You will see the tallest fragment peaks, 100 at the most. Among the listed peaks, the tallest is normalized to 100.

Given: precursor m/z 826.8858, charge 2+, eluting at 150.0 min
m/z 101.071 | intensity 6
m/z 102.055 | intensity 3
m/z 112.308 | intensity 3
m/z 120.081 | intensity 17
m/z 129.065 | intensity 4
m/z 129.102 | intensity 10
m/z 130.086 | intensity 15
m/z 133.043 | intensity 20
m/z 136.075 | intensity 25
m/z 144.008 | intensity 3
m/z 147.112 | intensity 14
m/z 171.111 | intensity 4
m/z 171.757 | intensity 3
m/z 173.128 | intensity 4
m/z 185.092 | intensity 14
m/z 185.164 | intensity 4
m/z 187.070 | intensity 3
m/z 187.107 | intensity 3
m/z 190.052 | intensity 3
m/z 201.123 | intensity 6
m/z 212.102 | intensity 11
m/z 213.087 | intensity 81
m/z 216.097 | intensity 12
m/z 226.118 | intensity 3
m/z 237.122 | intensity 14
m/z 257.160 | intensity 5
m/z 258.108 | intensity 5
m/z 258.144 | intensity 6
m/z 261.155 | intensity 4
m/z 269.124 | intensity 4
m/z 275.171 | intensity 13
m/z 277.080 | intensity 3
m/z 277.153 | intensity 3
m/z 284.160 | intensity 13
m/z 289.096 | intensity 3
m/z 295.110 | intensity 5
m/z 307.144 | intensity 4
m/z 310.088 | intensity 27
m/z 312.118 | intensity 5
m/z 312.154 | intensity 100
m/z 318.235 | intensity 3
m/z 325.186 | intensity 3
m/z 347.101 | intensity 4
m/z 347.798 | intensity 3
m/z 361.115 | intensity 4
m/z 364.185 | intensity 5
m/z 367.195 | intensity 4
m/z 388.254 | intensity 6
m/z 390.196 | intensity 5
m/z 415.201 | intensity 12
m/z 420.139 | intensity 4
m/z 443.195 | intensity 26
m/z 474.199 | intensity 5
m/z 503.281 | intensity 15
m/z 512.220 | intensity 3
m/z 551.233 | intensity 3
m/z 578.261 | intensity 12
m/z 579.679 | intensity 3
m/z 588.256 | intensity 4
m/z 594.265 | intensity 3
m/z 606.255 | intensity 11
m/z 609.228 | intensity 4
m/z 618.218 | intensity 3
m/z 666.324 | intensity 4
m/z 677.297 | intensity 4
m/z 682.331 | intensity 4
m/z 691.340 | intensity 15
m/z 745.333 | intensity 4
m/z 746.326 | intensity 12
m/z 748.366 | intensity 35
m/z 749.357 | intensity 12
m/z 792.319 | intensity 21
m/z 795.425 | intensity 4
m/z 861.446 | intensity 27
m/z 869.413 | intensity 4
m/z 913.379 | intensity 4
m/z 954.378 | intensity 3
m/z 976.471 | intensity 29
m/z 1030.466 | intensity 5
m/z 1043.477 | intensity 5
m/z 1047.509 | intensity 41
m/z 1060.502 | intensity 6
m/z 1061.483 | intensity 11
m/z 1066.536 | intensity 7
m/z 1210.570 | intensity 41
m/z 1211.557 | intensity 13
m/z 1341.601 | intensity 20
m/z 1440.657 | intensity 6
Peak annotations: {"immonium Q": 101.07, "y1-H2O": 129.10, "y1-NH3": 130.09, "immonium Y": 136.08, "y1": 147.11, "IG internal": 171.11, "a2": 185.09, "AD internal": 187.07, "b2": 213.09, "y2-H2O": 257.16, "y2-NH3": 258.14, "y2": 275.17, "a3": 284.16, "MY internal": 295.11, "b3": 312.15, "GGMD internal": 361.12, "y3": 388.25, "a4": 415.20, "b4": 443.20, "y4": 503.28, "a5": 578.26, "b5": 606.26, "b6": 677.30, "y6": 691.34, "y7": 748.37, "b7": 792.32, "y8": 861.45, "y9": 976.47, "y10": 1047.51, "y11": 1210.57, "y12": 1341.60}
Interpretation: PDVMYADIGGMDIQK
How sure: secure
Mods: none; Elemental formula: C71H113N17O24S2; Calculated mass: 1651.7586 Da; Explained intensity: 66%; Observed mass: 1651.757 Da; Order taken from the database: P1-D2, G10-M11

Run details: Organism(s): Homo sapiens. Conditions of this sample: material: colorectal tissue, microdissected cells (FFPE); clinical group: normal mucosa. The proteins had been digested by trypsin. These are HCD spectra.